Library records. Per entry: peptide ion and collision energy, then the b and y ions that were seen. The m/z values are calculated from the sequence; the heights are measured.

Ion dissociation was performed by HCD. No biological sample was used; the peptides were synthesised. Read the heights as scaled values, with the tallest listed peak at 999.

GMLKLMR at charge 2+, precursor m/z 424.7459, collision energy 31
175.119 397 y(1)
189.069 279 b(2)
274.173 122 y(4) 2+
302.153 28 b(3)
306.159 167 y(2)
330.715 159 y(5) 2+
396.235 92 y(6) 2+
419.243 792 y(3)
547.338 999 y(4)
660.423 822 y(5)

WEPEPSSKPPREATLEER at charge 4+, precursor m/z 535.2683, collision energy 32
175.119 66 y(1)
217.106 38 y(3) 2+
304.162 129 y(2)
316.129 164 b(2)
399.879 37 y(10) 3+
433.204 12 y(3)
471.588 7 y(12) 3+
500.599 19 y(13) 3+
502.262 9 y(8) 2+
532.950 791 y(14) 3+
546.288 6 y(4)
550.788 36 y(9) 2+
575.964 21 y(15) 3+
599.315 539 y(10) 2+
608.315 298 y(16) 3+
612.304 4 b(16) 3+
646.325 87 b(11) 2+
647.336 37 y(5)
651.329 19 y(17) 3+
655.318 6 b(17) 3+
663.362 57 y(11) 2+
706.878 116 y(12) 2+
718.373 9 y(6)
750.394 135 y(13) 2+
798.921 999 y(14) 2+
847.416 10 y(7)
863.442 51 y(15) 2+

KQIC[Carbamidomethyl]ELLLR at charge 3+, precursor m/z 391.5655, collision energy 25
144.605 3 y(2) 2+
175.119 107 y(1)
201.147 53 y(3) 2+
257.161 21 b(2)
257.689 34 y(4) 2+
265.641 25 b(4) 2+
288.203 421 y(2)
330.163 63 b(5) 2+
370.245 193 b(3)
386.705 10 b(6) 2+
401.287 999 y(3)
402.226 40 y(6) 2+
458.768 7 y(7) 2+
514.371 294 y(4)
522.797 7 y(8) 2+
530.276 140 b(4)
643.414 95 y(5)
659.318 463 b(5)
772.402 112 b(6)
803.444 6 y(6)
885.486 6 b(7)

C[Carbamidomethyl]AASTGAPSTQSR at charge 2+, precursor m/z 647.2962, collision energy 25
175.119 8 y(1)
232.075 353 b(2)
262.151 39 y(2)
303.112 643 b(3)
390.144 140 b(4)
390.210 26 y(3)
452.728 7 y(9) 2+
491.192 75 b(5)
491.257 16 y(4)
531.762 28 y(11) 2+
548.213 45 b(6)
578.289 26 y(5)
619.250 157 b(7)
675.342 999 y(6)
746.379 167 y(7)
803.401 641 y(8)
904.448 386 y(9)
991.480 530 y(10)
1062.517 406 y(11)
1133.555 23 y(12)

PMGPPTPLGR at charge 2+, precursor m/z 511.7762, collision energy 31
175.119 28 y(1)
229.101 197 b(2)
232.140 7 y(2)
272.166 4 y(5) 2+
286.122 154 b(3)
320.692 37 y(6) 2+
369.219 412 y(7) 2+
383.175 22 b(4)
397.730 40 y(8) 2+
442.277 96 y(4)
463.250 8 y(9) 2+
543.325 30 y(5)
581.275 5 b(6)
640.378 299 y(6)
737.430 235 y(7)
794.452 999 y(8)
925.492 279 y(9)

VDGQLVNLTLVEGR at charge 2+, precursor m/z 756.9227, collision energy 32
175.119 55 y(1)
215.103 196 b(2)
232.140 189 y(2)
272.124 53 b(3)
361.183 169 y(3)
400.183 202 b(4)
460.251 150 y(4)
513.267 177 b(5)
573.336 156 y(5)
612.335 54 b(6)
674.383 407 y(6)
726.378 22 b(7)
787.467 226 y(7)
839.462 24 b(8)
901.510 999 y(8)
1000.579 807 y(9)
1113.663 420 y(10)
1241.721 15 y(11)
1281.705 9 b(12)
1298.743 57 y(12)
1413.770 32 y(13)

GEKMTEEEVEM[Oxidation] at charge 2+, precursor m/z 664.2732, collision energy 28
166.053 999 y(1)
187.071 35 b(2)
295.096 603 y(2)
315.166 42 b(3)
394.164 190 y(3)
403.173 7 b(7) 2+
446.207 125 b(4)
467.695 43 b(8) 2+
517.229 20 b(9) 2+
523.207 60 y(4)
547.254 117 b(5)
571.241 5 y(9) 2+
581.750 12 b(10) 2+
652.249 42 y(5)
676.297 113 b(6)
781.292 24 y(6)
805.340 111 b(7)
882.340 15 y(7)
934.382 211 b(8)
1013.380 13 y(8)
1033.451 307 b(9)
1141.475 23 y(9)
1162.493 211 b(10)

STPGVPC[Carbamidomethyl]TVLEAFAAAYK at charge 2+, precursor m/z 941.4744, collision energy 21
147.113 5 y(1)
189.087 6 b(2)
310.176 8 y(2)
343.161 36 b(4)
381.213 8 y(3)
442.230 270 b(5)
452.250 5 y(4)
523.287 5 y(5)
539.282 3 b(6)
670.356 5 y(6)
699.313 4 b(7)
720.863 217 y(13) 2+
741.393 7 y(7)
770.397 11 y(14) 2+
800.361 3 b(8)
847.435 999 y(16) 2+
870.436 10 y(8)
897.958 9 y(17) 2+
899.429 7 b(9)
983.520 16 y(9)
1012.513 5 b(10)
1082.588 7 y(10)
1141.556 2 b(11)
1183.636 7 y(11)
1343.666 5 y(12)
1440.719 463 y(13)
1501.736 3 b(15)
1539.788 3 y(14)
1596.809 4 y(15)
1693.862 7 y(16)

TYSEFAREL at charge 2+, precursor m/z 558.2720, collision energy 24
132.102 15 y(1)
261.145 8 y(2)
265.118 494 b(2)
318.179 8 y(5) 2+
352.150 73 b(3)
382.701 1 y(6) 2+
417.246 41 y(3)
426.217 28 y(7) 2+
428.203 4 b(7) 2+
481.193 30 b(4)
488.283 138 y(4)
492.725 31 b(8) 2+
507.748 53 y(8) 2+
628.261 9 b(5)
635.351 230 y(5)
699.298 3 b(6)
764.394 136 y(6)
851.426 999 y(7)
855.400 22 b(7)
984.442 15 b(8)
1014.489 22 y(8)

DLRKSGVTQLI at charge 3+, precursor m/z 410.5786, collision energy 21
132.102 550 y(1)
229.118 27 b(2)
245.186 93 y(2)
329.188 32 b(6) 2+
378.722 21 b(7) 2+
385.219 21 b(3)
429.246 57 b(8) 2+
493.275 954 b(9) 2+
513.314 13 b(4)
549.817 999 b(10) 2+
756.436 35 b(7)